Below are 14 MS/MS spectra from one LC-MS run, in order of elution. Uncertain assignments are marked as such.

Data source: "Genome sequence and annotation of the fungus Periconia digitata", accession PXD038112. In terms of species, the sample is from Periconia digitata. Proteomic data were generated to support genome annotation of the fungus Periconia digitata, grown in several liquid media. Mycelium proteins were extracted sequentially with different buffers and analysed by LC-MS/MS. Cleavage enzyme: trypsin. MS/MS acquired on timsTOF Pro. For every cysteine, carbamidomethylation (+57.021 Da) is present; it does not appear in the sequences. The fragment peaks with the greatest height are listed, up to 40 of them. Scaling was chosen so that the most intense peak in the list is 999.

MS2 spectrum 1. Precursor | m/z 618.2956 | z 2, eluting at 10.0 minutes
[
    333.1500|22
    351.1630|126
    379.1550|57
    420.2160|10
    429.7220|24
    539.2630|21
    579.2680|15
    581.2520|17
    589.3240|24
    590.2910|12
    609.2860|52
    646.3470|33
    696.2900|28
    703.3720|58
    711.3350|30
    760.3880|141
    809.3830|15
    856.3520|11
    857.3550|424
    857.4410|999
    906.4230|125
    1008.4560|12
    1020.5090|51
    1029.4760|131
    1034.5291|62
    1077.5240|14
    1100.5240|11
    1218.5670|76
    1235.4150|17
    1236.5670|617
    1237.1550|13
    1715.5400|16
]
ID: GTGYPGGGAAASAAK
Match confidence: 0.99
Next best: none
Calculated mass: 1234.5942 Da | Mass error: -14.2 ppm | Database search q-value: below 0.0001
Labelled peaks: y11 at 857.44, y10 at 760.39, a4 at 351.16, y9 at 703.37, b4 at 379.16, parent-H2O++ at 609.29, y12 at 1020.51, y8 at 646.35, y7 at 589.32, y13++ at 539.26, y13 at 1077.52, y11-H2O++ at 420.22

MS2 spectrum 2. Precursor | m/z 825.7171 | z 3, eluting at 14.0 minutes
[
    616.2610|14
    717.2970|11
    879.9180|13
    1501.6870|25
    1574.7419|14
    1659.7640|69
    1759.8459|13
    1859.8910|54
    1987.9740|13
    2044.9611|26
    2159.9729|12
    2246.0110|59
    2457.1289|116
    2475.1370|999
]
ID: VESDGQTVSASPSLTHDESAQTTK
Match confidence: 0.90
Next best: none
Calculated mass: 2474.1409 Da | Mass error: -4.6 ppm | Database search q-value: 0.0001
Labelled peaks: parent at 2475.14, y16 at 1659.76, y18 at 1859.89, y20 at 2044.96, y14 at 1501.69, b6 at 616.26, y19 at 1987.97, y17++ at 879.92, y21 at 2159.97, b7 at 717.30

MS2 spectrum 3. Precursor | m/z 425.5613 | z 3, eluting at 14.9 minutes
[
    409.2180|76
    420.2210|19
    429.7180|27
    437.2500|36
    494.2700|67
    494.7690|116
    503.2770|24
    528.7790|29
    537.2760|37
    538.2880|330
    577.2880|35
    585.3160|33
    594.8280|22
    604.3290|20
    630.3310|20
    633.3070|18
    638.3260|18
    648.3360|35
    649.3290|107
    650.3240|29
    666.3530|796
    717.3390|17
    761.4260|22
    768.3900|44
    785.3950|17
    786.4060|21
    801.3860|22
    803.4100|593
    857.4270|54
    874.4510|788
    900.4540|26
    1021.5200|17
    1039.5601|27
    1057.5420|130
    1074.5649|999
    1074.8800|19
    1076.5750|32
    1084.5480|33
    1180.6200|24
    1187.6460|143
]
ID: SLSLAHQTYVR
Match confidence: 0.99
Next best: none
Calculated mass: 1273.6779 Da | Mass error: -12.4 ppm | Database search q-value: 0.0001
Labelled peaks: y9 at 1074.56, y5 at 666.35, y7 at 874.45, y6 at 803.41, y10 at 1187.65, y9-NH3 at 1057.54, y5-NH3 at 649.33, int(SLAH) at 409.22, y8++ at 494.27, y7-NH3 at 857.43, y3 at 437.25, y5-H2O at 648.34, y10-H2O++ at 585.32, y9-H2O++ at 528.78, y3-NH3 at 420.22, y6-H2O at 785.40

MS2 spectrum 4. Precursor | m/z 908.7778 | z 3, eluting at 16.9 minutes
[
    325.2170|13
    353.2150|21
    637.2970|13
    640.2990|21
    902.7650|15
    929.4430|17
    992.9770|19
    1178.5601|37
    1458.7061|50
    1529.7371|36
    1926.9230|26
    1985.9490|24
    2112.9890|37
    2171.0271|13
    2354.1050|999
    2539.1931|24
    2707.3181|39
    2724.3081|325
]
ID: LASVPSGGAGAAAGGAAPAAGGAAEETKAEEK
Match confidence: 0.60
Next best: none
Labelled peaks: y28 at 2354.11, y15 at 1458.71, y25 at 2112.99, y16 at 1529.74, b4-H2O at 353.22, y23++ at 992.98, y13-NH3++ at 637.30

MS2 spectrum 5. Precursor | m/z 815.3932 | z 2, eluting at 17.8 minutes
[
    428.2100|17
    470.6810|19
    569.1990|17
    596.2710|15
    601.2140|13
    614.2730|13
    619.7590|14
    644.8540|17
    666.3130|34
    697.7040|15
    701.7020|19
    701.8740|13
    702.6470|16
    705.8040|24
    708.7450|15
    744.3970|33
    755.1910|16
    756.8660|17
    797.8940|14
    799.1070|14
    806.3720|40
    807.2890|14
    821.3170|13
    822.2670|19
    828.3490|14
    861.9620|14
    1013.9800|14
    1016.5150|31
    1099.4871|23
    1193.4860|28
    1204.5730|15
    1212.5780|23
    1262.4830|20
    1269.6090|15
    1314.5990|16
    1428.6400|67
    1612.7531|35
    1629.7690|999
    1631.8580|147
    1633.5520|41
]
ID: ALDQGEGSQNVLGGER
Match confidence: 0.90
Next best: none
Calculated mass: 1628.7754 Da | Mass error: -2.2 ppm | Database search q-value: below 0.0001
Labelled peaks: parent at 1629.77, y14-NH3 at 1428.64, parent-H2O++ at 806.37, y7 at 744.40, y10 at 1016.52, b11 at 1099.49, b12 at 1212.58, b4 at 428.21, b13 at 1269.61, b6-H2O at 596.27, b6 at 614.27

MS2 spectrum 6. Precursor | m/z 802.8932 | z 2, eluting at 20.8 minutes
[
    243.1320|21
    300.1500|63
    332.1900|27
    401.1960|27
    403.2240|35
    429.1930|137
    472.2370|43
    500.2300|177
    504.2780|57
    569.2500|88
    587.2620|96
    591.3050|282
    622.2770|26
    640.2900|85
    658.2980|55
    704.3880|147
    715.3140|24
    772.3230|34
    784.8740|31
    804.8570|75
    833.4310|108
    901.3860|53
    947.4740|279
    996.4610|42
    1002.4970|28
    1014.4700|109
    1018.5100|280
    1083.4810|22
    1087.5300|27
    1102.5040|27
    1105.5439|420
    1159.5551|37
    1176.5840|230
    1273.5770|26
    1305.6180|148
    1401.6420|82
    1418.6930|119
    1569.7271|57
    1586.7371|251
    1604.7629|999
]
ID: ADLEASANELSTAQGK
Match confidence: 0.99
Next best: none
Calculated mass: 1603.7689 Da | Mass error: +1.8 ppm | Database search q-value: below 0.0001
Labelled peaks: parent at 1604.76, y11 at 1105.54, y6 at 591.31, y10 at 1018.51, y9 at 947.47, y12 at 1176.58, b5 at 500.23, y13 at 1305.62, y7 at 704.39, b4 at 429.19, y14 at 1418.69, b10 at 1014.47, y8 at 833.43, b6 at 587.26, b6-H2O at 569.25, b7-H2O at 640.29, b14 at 1401.64, b3 at 300.15, y5 at 504.28, b7 at 658.30, b9 at 901.39, a5 at 472.24, b10-H2O at 996.46, y12-NH3 at 1159.56, y4 at 403.22, y3 at 332.19, y11-H2O at 1087.53, b13 at 1273.58, b11-H2O at 1083.48, int(LE) at 243.13

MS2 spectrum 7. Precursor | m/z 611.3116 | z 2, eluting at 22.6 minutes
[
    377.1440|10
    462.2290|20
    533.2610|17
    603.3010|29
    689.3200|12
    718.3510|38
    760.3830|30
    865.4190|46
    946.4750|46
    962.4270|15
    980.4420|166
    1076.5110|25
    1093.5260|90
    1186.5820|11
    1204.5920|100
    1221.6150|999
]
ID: KIDFNAAWEK
Match confidence: 0.99
Next best: none
Calculated mass: 1220.6190 Da | Mass error: -8.4 ppm | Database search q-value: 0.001
Labelled peaks: parent at 1221.62, y8 at 980.44, y9 at 1093.53, y7 at 865.42, b8 at 946.48, y6 at 718.35, y9-NH3 at 1076.51, y3 at 462.23, y8-H2O at 962.43, int(DFN) at 377.14

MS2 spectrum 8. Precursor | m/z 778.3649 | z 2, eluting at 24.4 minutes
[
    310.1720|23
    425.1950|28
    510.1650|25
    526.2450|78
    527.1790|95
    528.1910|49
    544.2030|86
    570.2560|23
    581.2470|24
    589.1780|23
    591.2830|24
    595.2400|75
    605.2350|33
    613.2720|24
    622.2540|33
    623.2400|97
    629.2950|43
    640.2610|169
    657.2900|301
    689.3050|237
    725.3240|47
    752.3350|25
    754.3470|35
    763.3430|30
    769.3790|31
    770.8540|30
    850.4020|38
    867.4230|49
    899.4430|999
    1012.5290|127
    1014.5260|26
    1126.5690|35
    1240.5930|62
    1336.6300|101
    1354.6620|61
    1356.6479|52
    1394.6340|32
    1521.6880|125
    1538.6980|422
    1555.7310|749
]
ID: SNNNNLPIYTDYK
Match confidence: 0.99
Next best: none
Calculated mass: 1554.7314 Da | Mass error: -10.4 ppm | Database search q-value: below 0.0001
Labelled peaks: y7 at 899.44, parent at 1555.73, b6 at 657.29, y5 at 689.31, b6-NH3 at 640.26, y8 at 1012.53, y11-H2O at 1336.63, b5-NH3 at 527.18, b5 at 544.20, y4 at 526.25, y10 at 1240.59, y11 at 1354.66, b8 at 867.42, a6 at 629.30, b8-NH3 at 850.40, b7 at 754.35, y9 at 1126.57, y3 at 425.20, y2 at 310.17

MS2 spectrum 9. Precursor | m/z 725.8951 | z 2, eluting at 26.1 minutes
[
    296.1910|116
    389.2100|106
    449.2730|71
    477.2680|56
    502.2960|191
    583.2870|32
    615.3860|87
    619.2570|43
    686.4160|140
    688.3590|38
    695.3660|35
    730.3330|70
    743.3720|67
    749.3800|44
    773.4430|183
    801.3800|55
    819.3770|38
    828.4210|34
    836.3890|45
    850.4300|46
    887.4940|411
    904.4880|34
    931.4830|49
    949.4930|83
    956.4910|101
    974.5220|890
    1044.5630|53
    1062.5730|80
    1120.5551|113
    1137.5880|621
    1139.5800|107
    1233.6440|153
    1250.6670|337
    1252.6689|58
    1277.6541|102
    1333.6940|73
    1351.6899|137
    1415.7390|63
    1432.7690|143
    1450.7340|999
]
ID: VTLYSNSALLQNK
Match confidence: 0.99
Next best: none
Calculated mass: 1449.7827 Da | Mass error: -4.9 ppm | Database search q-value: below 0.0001
Labelled peaks: y9 at 974.52, y10 at 1137.59, y8 at 887.49, y11 at 1250.67, y4 at 502.30, y7 at 773.44, y11-NH3 at 1233.64, y6 at 686.42, b3-H2O at 296.19, y10-NH3 at 1120.56, y3 at 389.21, y5 at 615.39, b9 at 949.49, b10 at 1062.57, y12-H2O at 1333.69, a4 at 449.27, b4 at 477.27, b10-H2O at 1044.56, b9-H2O at 931.48, b8-NH3 at 819.38

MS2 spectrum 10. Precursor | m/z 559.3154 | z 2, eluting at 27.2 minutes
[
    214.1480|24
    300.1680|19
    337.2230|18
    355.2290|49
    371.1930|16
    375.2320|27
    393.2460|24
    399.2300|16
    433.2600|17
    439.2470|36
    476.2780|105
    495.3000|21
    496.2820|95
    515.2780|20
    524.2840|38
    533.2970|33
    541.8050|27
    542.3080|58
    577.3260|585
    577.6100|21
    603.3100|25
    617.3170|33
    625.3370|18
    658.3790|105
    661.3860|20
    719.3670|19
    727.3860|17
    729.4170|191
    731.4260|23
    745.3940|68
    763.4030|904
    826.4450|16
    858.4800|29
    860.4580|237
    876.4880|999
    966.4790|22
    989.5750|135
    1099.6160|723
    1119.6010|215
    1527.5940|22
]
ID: QILWTTTVR
Match confidence: 0.99
Next best: none
Calculated mass: 1116.6291 Da | Mass error: -11.5 ppm | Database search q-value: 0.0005
Labelled peaks: y7 at 876.49, y6 at 763.40, y5 at 577.33, y8 at 989.58, y4 at 476.28, y6-H2O at 745.39, b3 at 355.23, b4-NH3 at 524.28, y7-H2O at 858.48, y3 at 375.23, int(LW) at 300.17, b3-H2O at 337.22, b5-NH3 at 625.34, b7-H2O at 826.45

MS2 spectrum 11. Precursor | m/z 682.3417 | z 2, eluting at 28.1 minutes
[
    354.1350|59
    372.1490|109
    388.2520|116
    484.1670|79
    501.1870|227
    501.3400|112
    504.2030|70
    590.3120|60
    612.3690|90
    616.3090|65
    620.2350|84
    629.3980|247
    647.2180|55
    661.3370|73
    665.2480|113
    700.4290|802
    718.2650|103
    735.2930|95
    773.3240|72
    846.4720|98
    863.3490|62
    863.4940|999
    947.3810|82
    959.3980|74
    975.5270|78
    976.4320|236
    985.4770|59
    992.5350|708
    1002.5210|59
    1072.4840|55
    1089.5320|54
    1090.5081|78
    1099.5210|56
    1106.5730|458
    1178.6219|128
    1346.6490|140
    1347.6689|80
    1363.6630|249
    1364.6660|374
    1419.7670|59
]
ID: DAANEYAQILQK
Match confidence: 0.99
Next best: none
Calculated mass: 1362.6779 Da | Mass error: -6.7 ppm | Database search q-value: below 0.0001
Labelled peaks: y7 at 863.49, y6 at 700.43, y8 at 992.54, y9 at 1106.57, y5 at 629.40, b9 at 976.43, b5 at 501.19, y3 at 388.25, y4 at 501.34, b4 at 372.15, b7-NH3 at 718.27, y7-NH3 at 846.47, b7 at 735.29, y5-NH3 at 612.37, b5-NH3 at 484.17, y8-NH3 at 975.53, b9-NH3 at 959.40, y11-NH3++ at 616.31, b8 at 863.35, b4-H2O at 354.14, b6-NH3 at 647.22, b10-NH3 at 1072.48, b10 at 1089.53

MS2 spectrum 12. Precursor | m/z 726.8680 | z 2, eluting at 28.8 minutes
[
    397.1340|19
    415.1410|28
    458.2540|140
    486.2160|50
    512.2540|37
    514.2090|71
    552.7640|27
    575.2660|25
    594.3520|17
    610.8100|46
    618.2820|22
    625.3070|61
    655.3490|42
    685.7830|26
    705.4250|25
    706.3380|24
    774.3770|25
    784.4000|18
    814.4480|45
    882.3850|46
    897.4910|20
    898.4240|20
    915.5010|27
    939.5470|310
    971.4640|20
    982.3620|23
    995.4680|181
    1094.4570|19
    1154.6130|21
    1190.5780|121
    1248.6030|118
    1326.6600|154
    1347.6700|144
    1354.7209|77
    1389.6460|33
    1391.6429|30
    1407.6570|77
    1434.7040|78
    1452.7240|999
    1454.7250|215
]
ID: SPDDVPATELPLAK
Match confidence: 0.60
Next best: none
Labelled peaks: y9 at 939.55, b5 at 514.21, a5 at 486.22, b4 at 415.14, b4-H2O at 397.13

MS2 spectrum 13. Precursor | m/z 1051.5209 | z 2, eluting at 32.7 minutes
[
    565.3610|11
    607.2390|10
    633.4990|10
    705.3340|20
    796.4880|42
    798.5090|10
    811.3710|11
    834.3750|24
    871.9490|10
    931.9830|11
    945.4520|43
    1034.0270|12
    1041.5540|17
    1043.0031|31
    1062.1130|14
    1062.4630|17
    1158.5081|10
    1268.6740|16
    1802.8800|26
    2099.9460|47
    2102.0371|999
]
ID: LVSLGLNVDEEVETEQEAK
Match confidence: 0.90
Next best: none
Calculated mass: 2101.0427 Da | Mass error: -7.3 ppm | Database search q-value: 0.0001
Labelled peaks: parent at 2102.04, y17++ at 945.45, b8 at 796.49, parent-NH3++ at 1043.00, y16 at 1802.88, y7 at 834.38, y6 at 705.33, b12 at 1268.67, b6-H2O at 565.36

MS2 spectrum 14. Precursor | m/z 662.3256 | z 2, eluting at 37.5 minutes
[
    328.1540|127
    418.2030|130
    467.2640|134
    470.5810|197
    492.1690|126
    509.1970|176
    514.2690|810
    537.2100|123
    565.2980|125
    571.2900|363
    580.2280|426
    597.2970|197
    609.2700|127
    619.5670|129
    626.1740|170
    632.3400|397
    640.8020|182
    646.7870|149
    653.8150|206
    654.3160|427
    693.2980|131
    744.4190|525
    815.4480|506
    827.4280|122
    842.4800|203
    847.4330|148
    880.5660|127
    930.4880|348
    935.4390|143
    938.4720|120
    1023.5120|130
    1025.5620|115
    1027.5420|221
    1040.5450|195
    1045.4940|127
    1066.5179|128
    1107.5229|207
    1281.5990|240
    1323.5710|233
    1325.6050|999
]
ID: (-17.03)-QANPDALDLLDR
Match confidence: 0.90
Next best: none
Calculated mass: 1322.6466 Da | Mass error: -7.5 ppm | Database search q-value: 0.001
Labelled peaks: y9++ at 514.27, y6 at 744.42, y7 at 815.45, b6 at 580.23, y10++ at 571.29, y8 at 930.49, y9 at 1027.54, parent-NH3++ at 653.82, b5 at 509.20, b5-NH3 at 492.17